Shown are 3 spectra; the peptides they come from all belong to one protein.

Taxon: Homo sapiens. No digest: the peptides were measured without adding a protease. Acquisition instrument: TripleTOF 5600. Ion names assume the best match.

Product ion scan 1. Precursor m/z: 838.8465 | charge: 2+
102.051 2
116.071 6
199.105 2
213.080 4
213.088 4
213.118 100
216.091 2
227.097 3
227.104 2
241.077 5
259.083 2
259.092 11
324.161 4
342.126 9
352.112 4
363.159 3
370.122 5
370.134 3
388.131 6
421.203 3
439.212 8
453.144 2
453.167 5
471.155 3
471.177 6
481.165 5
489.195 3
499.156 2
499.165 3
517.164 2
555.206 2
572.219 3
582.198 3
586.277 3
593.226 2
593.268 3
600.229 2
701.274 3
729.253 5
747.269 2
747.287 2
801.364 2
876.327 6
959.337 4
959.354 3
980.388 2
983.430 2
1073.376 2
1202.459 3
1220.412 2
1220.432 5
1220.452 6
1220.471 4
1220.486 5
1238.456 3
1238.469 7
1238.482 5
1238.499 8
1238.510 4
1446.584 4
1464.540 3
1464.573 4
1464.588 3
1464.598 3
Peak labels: 116.071 = y1 +P, 213.118 = y2 +P, 439.212 = y4 +PE, 586.277 = y5 +F, 801.364 = y7 +TN, 259.092 = b2 +EE, 388.131 = b3 +E, 517.164 = b4 +E, 747.269 = b6 +ET, 876.327 = b7 +E, 1238.469 = b10 +TNF, 1464.573 = b12 +PE, 324.161 = y3-H2O, 421.203 = y4-H2O, 241.077 = b2-H2O, 370.122 = b3-H2O, 499.165 = b4-H2O, 729.253 = b6-H2O, 959.354 = b8-H2O, 1073.376 = b9-H2O, 1220.452 = b10-H2O, 1446.584 = b12-H2O, 102.051 = a1, 199.105 = internal PE-CO, 227.104 = internal PE, 363.159 = internal TNF
Proposed peptide: EEEEETETNFPEPP
Conf.: 0.99

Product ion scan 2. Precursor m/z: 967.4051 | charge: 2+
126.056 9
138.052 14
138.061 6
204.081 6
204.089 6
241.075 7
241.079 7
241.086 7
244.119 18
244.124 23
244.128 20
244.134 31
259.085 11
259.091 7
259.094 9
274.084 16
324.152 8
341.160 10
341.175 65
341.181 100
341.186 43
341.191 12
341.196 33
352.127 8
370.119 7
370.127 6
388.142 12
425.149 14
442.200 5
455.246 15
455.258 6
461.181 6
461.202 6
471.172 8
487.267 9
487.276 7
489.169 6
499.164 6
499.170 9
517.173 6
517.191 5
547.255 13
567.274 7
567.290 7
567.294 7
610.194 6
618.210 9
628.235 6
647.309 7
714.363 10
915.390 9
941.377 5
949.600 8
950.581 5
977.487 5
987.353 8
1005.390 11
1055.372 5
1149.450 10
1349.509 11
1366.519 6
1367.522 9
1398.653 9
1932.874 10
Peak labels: 244.128 = y2 +PQ, 341.181 = y3 +P, 567.274 = y5 +PE, 714.363 = y6 +F, 259.091 = b2 +EE, 388.142 = b3 +E, 517.173 = b4 +E, 1367.522 = b11, 324.152 = y3-NH3, 241.079 = b2-H2O, 370.127 = b3-H2O, 499.170 = b4-H2O, 987.353 = b8-H2O, 1349.509 = b11-H2O, 461.181 = internal ETET
Proposed peptide: EEEEEETETNFPEPPQ
Conf.: 0.99

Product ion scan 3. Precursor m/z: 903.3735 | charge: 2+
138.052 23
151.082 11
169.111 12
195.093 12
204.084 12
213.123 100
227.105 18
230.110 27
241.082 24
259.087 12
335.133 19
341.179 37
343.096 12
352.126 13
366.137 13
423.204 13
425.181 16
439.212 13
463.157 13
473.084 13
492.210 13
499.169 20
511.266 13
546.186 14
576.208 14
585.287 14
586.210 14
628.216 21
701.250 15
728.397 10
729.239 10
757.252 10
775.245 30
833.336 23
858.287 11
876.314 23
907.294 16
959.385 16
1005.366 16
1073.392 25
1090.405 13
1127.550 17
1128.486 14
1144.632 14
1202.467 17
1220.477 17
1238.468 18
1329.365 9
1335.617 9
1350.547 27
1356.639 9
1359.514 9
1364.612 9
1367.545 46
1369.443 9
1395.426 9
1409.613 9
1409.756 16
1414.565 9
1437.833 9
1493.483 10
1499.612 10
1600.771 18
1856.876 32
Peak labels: 213.123 = y2 +PP, 439.212 = y4 +PE, 259.087 = b2 +EE, 775.245 = b6, 876.314 = b7 +T, 1005.366 = b8 +E, 1220.477 = b10 +TN, 1367.545 = b11 +F, 241.082 = b2-H2O, 499.169 = b4-H2O, 628.216 = b5-H2O, 757.252 = b6-H2O, 858.287 = b7-H2O, 1202.467 = b10-H2O, 492.210 = internal ETNF
Proposed peptide: EEEEEETETNFPEPP
Conf.: 0.99

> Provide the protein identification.
B-lymphocyte antigen CD20 (MS4A1, P11836).

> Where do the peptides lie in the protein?
EEEEEETETNFPEPP (269-283), EEEEEETETNFPEPPQ (269-284), EEEEETETNFPEPP (270-283).

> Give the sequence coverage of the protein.
Residues covered: 16; residues in the protein: 297; coverage: 5%.